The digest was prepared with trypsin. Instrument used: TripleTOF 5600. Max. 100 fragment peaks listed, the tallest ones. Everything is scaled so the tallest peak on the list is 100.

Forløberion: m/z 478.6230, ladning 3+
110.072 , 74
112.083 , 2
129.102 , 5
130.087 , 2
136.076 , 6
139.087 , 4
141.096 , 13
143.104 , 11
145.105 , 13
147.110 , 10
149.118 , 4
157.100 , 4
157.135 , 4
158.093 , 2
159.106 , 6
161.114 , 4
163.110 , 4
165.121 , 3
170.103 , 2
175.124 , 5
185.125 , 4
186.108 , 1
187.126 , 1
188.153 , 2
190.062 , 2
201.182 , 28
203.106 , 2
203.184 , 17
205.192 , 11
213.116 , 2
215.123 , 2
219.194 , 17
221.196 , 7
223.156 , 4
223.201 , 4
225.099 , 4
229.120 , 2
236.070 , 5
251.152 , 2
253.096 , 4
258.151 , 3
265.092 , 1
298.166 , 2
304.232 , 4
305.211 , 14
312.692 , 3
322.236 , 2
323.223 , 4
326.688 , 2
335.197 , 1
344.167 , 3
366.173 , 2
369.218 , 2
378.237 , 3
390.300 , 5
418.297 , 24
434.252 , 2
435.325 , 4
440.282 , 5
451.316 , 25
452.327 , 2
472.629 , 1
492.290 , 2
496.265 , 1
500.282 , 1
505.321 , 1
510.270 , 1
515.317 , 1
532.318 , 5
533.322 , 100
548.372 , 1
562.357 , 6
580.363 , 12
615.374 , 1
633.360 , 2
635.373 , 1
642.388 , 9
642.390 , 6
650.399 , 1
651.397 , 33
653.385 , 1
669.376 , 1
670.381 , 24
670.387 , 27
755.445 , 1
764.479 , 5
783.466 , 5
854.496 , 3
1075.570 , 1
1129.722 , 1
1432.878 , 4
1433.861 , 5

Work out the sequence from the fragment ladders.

The 3+ precursor at m/z 478.6230 corresponds to a neutral mass of 1432.847 Da.

y ladder (C-terminus first), start = water + proton (19.018):
y1 451.316: +432.298 = K(+304.21)
y2 580.363: +129.047 = E
y3 651.397: +71.034 = A
y4 764.479: +113.082 = L/I
Remaining mass between the last y ion and MH+: 669.38 = an unresolved gap

b ions, from the N-terminus, starting at a proton (1.007):
b1 418.297: +417.290 = L/I with the terminal +304.21
b2 533.322: +115.025 = D
b3 670.381: +137.059 = H
b4 783.466: +113.085 = L/I
b5 854.496: +71.030 = A
What is left from the last b ion to MH+ less water: 561.35 = maybe E + K(+304.21); order not shown

The matching peptide is (+304.21)-LDHLAEK(+304.21); 1432.850 Da is its calculated mass. The steps do not tell L from I, so the letters chosen there are not shown by the ladders.

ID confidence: high
Identified fragments: 110.072 imm H, 223.156 internal HL-CO, 251.152 internal HL, 305.211 intact tag, 326.688 b3-H2O 2+, 390.300 a1, 418.297 b1, 451.316 y1, 515.317 b2-H2O, 533.322 b2, 580.363 y2, 642.388 a3, 651.397 y3, 670.381 b3, 764.479 y4, 783.466 b4, 854.496 b5, 1433.861 parent